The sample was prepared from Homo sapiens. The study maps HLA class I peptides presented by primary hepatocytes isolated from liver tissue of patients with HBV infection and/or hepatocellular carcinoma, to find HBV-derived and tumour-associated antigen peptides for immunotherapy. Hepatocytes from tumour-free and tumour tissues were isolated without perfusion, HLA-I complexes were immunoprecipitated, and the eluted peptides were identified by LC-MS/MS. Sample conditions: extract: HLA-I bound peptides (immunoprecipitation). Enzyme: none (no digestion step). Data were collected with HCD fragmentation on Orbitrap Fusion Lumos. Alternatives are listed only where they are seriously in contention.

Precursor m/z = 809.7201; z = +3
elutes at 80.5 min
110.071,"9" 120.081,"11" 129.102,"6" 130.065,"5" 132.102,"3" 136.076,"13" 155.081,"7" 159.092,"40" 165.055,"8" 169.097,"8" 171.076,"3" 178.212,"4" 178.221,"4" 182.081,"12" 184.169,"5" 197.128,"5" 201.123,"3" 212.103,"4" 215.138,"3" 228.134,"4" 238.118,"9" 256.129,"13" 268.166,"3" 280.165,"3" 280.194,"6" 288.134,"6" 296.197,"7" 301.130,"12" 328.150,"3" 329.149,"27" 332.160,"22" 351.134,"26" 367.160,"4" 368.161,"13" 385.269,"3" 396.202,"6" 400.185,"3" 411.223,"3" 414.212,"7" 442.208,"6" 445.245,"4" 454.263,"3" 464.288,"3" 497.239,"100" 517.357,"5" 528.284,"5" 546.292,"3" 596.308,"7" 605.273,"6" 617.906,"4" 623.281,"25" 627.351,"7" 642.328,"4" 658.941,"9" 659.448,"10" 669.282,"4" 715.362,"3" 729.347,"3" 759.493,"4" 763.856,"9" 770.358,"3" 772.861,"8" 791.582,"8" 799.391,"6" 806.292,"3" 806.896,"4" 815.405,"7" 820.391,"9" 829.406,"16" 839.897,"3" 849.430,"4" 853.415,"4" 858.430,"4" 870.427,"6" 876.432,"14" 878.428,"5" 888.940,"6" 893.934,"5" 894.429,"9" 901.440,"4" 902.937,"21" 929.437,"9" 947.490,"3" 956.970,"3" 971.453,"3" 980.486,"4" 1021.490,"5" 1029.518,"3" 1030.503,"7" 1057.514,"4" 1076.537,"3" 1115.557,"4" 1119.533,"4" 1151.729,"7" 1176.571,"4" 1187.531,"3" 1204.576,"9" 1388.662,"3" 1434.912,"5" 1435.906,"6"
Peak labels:
* 182.081 = y1 +Y
* 368.161 = y2 +W
* 623.281 = y5 +PGT
* 770.358 = y6 +F
* 301.130 = b2 +YH
* 528.284 = b4 +KV
* 642.328 = b5 +N
* 876.432 = b7 +FS
* 729.347 = b13++
* 772.861 = b14++ +S
* 829.406 = b15++ +L
* 902.937 = b16++ +F
* 1030.503 = b19++ +PGT
* 605.273 = y5-H2O
* 858.430 = b7-H2O
* 763.856 = b14-H2O++
* 820.391 = b15-H2O++
* 893.934 = b16-H2O++
* 894.429 = b16-NH3++
* 971.453 = b18-NH3++
* 1021.490 = b19-H2O++
* 238.118 = int(PGT-H2O)
* 256.129 = int(PGT)
* 332.160 = int(FSP)
* 367.160 = int(PPGD)
* 442.208 = int(PGTW)
* 445.245 = int(SLFP)
* 110.071 = H immonium
* 120.081 = F immonium
* 136.076 = Y immonium
* 159.092 = W immonium
Top hit: YHKVNFSPPGDTNSLFPGTWY (confidence 0.99)
PTMs: none
Elemental formula: C115H155N27O32
Precursor error: +2.2 ppm
Explained intensity: 41%
Cleavages seen: 10 of 20
Protein match: Hydroxymethylglutaryl-CoA synthase, mitochondrial (HMGCS2, P54868)
Location: 471-491
Organism: Homo sapiens
Neutral mass: 2426.138 Da
Order not shown by the fragments: Y1-H2, K3-V4, F6-S7, P8-N13, P17-T19